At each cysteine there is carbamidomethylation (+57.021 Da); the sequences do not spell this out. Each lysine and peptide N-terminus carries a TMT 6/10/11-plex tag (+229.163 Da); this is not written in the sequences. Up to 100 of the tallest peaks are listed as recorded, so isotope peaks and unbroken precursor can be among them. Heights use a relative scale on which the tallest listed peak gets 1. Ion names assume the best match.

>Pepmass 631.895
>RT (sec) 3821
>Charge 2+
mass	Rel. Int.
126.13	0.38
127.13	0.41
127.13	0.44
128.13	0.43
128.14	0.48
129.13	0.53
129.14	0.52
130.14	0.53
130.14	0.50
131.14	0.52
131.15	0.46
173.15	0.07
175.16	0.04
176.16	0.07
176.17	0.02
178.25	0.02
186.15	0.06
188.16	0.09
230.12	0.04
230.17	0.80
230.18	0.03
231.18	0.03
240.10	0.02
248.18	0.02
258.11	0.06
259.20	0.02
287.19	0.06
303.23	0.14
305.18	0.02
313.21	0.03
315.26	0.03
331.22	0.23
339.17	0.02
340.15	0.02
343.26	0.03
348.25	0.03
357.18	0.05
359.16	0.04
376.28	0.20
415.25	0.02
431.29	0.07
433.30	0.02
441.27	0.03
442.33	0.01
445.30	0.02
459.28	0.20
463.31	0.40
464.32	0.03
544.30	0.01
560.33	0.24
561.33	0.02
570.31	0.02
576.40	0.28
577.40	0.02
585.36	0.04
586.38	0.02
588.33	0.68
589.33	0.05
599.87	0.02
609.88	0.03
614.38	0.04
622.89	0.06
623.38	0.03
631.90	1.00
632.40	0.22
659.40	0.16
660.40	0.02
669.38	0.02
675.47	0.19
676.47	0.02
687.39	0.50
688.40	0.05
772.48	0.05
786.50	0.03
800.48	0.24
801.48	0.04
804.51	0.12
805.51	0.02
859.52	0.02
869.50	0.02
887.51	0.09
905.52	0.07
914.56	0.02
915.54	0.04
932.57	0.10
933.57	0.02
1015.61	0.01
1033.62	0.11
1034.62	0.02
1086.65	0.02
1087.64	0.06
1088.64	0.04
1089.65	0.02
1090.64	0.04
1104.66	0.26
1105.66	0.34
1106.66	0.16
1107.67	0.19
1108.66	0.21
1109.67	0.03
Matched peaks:
- 376.28: y1
- 463.31: y2
- 576.40: y3
- 675.47: y4
- 804.51: y5
- 932.57: y6
- 331.22: b1
- 459.28: b2
- 588.33: b3
- 687.39: b4
- 800.48: b5
- 887.51: b6
- 445.30: y2-H2O
- 786.50: y5-H2O
- 914.56: y6-H2O
- 915.54: y6-NH3
- 441.27: b2-H2O
- 570.31: b3-H2O
- 669.38: b4-H2O
- 869.50: b6-H2O
- 303.23: a1
- 431.29: a2
- 560.33: a3
- 659.40: a4
- 772.48: a5
- 859.52: a6
- 622.89: precursor-H2O 2+
- 623.38: precursor-NH3 2+
- 631.90: precursor 2+
- 230.12: internal QE-CO
- 240.10: internal QE-H2O
- 258.11: internal QE
- 339.17: internal QEV-H2O
- 357.18: internal QEV
- 230.17: tag ion
- 126.13: reporter
- 127.13: reporter
- 127.13: reporter
- 128.13: reporter
- 128.14: reporter
- 129.13: reporter
- 129.14: reporter
- 130.14: reporter
- 130.14: reporter
- 131.14: reporter
- 131.15: reporter
- 231.18: tag ion isotope
- 464.32: y2 isotope
- 561.33: a3 isotope
- 577.40: y3 isotope
- 589.33: b3 isotope
- 632.40: precursor 2+ isotope
- 660.40: a4 isotope
- 676.47: y4 isotope
- 688.40: b4 isotope
- 801.48: b5 isotope
- 805.51: y5 isotope
- 933.57: y6 isotope
Peptide matches:
1. TQEVISK | 0.99
Matched intensity: 83%
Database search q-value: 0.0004
Source protein: AAA ATPase central domain protein (Dhaf_3309, B8G2H7)
Protein positions: 449-455
Residues the ladder does not order: none

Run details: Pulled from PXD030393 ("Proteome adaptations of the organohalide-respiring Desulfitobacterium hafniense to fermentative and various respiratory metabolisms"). Sample: Desulfitobacterium hafniense DCB-2. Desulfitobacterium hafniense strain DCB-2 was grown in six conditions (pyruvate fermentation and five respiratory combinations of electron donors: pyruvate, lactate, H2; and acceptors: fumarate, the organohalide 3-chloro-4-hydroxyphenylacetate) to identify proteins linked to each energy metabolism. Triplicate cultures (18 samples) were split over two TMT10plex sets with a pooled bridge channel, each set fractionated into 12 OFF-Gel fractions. Conditions of this sample: strain: DCB-2; material: cells; extract: OFF-Gel peptide fraction; fraction: 07. Enzymatic digestion was performed using trypsin. Fragmentation was carried out by HCD, with Orbitrap Fusion Lumos as the instrument.